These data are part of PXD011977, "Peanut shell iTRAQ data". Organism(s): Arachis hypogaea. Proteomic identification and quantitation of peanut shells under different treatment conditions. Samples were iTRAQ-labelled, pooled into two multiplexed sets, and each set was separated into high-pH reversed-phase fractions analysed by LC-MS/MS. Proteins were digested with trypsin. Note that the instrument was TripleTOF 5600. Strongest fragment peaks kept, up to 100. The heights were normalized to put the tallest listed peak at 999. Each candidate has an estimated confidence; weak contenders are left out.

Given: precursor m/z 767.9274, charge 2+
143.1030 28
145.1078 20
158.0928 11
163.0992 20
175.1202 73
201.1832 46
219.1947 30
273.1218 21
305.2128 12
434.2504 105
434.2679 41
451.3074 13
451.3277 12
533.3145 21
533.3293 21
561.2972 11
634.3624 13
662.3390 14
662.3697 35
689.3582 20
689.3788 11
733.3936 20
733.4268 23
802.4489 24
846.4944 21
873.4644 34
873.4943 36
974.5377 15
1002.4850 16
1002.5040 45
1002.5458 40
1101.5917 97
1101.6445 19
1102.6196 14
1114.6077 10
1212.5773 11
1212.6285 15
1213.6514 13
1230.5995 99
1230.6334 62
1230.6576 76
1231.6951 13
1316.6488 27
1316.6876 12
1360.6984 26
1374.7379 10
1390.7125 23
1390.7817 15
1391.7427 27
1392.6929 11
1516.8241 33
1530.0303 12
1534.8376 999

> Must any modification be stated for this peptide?
Yes, this peptide has an iTRAQ 8-plex tag on the N-terminus.

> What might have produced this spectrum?
(itraq8)-EVEALQSALDR
Assignment confidence: almost certain

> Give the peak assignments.
158.09 → y1-NH3
175.12 → y1
273.12 → y2-NH3
305.21 → intact tag
434.25 → b1
533.33 → b2
561.30 → y5
634.36 → a3
662.37 → b3
689.36 → y6
733.39 → b4
802.45 → y7
846.49 → b5
873.46 → y8
974.54 → b6
1002.50 → y9
1101.59 → y10
1114.61 → b8-H2O
1534.84 → precursor

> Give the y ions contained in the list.
y1, y5, y6, y7, y8, y9 and y10.

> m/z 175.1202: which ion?
The peak at m/z 175.1202 belongs to y1, i.e. the last residue (R), charge 1+.